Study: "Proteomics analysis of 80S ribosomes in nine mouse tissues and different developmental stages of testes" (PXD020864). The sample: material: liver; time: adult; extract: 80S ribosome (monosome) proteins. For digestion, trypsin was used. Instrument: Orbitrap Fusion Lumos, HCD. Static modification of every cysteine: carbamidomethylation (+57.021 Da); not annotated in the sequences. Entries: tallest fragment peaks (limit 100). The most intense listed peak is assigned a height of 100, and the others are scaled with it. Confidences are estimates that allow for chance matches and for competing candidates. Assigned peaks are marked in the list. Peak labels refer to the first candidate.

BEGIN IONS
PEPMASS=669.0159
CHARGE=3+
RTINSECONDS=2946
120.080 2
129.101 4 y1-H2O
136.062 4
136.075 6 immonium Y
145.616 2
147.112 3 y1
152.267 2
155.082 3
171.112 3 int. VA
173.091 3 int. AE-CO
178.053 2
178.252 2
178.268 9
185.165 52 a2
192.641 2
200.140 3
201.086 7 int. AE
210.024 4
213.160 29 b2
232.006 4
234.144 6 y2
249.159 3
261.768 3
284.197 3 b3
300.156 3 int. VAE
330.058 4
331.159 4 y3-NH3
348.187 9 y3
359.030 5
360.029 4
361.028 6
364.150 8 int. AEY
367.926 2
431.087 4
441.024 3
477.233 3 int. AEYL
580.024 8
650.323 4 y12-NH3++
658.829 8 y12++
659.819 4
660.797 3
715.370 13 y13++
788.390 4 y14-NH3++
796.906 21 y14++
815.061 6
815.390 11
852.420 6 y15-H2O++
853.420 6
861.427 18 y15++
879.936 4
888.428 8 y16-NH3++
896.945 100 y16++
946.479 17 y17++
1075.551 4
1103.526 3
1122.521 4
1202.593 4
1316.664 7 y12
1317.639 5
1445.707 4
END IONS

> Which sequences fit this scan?
IVAEYLNGAVREENVNSK (99%)

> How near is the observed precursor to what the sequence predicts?
The error is -0.9 ppm relative to the theoretical m/z of 669.0165.

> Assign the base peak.
The peak at m/z 896.945 is assigned to y16++, which represents the last 16 residues (AEYLNGAVREENVNSK), charge 2+.

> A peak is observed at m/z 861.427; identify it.
Peak at m/z 861.427, assigned y15++: the last 15 residues (EYLNGAVREENVNSK), charge 2+.

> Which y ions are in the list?
y1, y2, y3, y12, y13, y14, y15, y16 and y17.